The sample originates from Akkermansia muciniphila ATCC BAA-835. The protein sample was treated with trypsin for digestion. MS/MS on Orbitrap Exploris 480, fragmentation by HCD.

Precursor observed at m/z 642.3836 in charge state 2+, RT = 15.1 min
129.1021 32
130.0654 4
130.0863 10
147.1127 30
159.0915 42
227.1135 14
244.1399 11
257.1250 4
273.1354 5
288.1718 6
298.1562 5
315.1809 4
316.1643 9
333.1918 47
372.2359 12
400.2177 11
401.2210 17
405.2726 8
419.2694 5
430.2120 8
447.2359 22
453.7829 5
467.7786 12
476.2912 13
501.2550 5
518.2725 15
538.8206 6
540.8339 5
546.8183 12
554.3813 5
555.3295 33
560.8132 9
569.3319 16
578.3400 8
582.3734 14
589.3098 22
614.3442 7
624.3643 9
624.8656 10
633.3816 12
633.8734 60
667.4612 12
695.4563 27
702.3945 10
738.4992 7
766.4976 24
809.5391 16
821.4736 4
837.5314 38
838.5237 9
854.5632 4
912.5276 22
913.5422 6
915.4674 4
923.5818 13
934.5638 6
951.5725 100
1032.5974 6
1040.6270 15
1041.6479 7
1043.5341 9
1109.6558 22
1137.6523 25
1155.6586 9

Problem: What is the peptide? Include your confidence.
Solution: SRKPIIAANWK, probability 99%

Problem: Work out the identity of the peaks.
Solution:
y1+: 147.1127
y2+: 333.1918
y3+: 447.2359
y4+: 518.2725
y5+: 589.3098
y6+: 702.3945
y8+: 912.5276
y9+: 1040.6270
b2+: 244.1399
b3+: 372.2359
b5+: 582.3734
b6+: 695.4563
b7+: 766.4976
b8+: 837.5314
b8++: 419.2694
b9+: 951.5725
b9++: 476.2912
b10+: 1137.6523
b10++: 569.3319
y1-H2O+: 129.1021
y1-NH3+: 130.0863
y2-H2O+: 315.1809
y2-NH3+: 316.1643
y3-NH3+: 430.2120
b2-NH3+: 227.1135
b9-NH3++: 467.7786
b10-NH3++: 560.8132
a5+: 554.3813
a6+: 667.4612
a7+: 738.4992
a8+: 809.5391
a9+: 923.5818
a10+: 1109.6558
precursor-H2O++: 633.3816
precursor-NH3++: 633.8734
int. AAN: 257.1250
imm(W): 159.0915

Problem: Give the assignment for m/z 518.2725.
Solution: For m/z 518.2725, the assignment is y4+: the last 4 residues (ANWK), charge 1+.

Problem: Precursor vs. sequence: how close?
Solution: The calculated m/z equals 642.3828; accordingly, the error equals +1.3 ppm.